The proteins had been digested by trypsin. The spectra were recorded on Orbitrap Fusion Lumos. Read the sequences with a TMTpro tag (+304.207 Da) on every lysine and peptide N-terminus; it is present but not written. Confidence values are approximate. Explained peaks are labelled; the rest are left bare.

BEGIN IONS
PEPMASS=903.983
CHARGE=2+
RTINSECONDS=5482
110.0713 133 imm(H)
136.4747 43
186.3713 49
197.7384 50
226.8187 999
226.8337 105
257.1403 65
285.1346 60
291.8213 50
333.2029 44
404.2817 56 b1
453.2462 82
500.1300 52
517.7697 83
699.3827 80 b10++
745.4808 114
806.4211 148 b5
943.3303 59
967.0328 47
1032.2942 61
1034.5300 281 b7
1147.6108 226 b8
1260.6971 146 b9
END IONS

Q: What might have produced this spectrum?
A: VTADDVELIHFPF [99%]

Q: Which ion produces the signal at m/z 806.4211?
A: The peak at m/z 806.4211 comes from b5, that is, the first 5 residues (VTADD), charge 1+.

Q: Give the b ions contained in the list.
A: b1, b5, b7, b8, b9 and b10.

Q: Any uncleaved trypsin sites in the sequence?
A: No, none.